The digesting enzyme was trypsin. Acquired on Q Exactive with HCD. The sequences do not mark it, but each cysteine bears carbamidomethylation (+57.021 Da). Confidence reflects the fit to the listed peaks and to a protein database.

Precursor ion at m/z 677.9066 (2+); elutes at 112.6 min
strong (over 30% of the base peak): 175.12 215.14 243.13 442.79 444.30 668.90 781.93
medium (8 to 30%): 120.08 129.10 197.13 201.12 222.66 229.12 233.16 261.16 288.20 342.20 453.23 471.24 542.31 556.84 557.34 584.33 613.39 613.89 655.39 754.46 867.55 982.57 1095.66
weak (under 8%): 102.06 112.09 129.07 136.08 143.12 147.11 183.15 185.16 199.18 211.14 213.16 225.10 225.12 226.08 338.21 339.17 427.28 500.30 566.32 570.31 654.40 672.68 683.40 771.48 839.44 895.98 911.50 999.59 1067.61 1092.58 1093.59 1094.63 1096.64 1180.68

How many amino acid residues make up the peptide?
The peptide is 11 residues long.

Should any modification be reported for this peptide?
No, nothing to report.

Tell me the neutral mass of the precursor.
It is 1353.799 Da, since (m/z − 1.00728) × 2 gives that value.

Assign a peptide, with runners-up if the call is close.
EIIDLVLDRIR
Conf.: confident, 99%

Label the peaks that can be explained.
a1 = 102.06, imm(R-NH3) = 112.09, y1 = 175.12, internal LV-CO = 185.16, internal ID-CO = 201.12, internal LV = 213.16, a2 = 215.14, b2-H2O = 225.12, internal ID = 229.12, b2 = 243.13, y2 = 288.20, b3-H2O = 338.21, internal IID = 342.20, y3-NH3 = 427.28, y7^2 = 442.79, y3 = 444.30, b4-H2O = 453.23, b4 = 471.24, y8^2 = 500.30, y4-NH3 = 542.31, y9^2 = 556.84, y9^2 M+1 = 557.34, b5-H2O = 566.32, b5 = 584.33, y10^2 = 613.39, y10^2 M+1 = 613.89, y5-H2O = 654.40, y5-NH3 = 655.39, prec-H2O^2 = 668.90, b6 = 683.40, y6-NH3 = 754.46, y6 = 771.48, y8-NH3 = 982.57, y8 = 999.59, b9 = 1067.61, y9-NH3 = 1095.66

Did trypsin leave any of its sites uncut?
No cut occurred after R9, so the count is 1.

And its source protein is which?
Tubulin alpha-1A chain (Tuba1a, P68369), residues 113 to 123 (other genes whose proteins hold it: 3).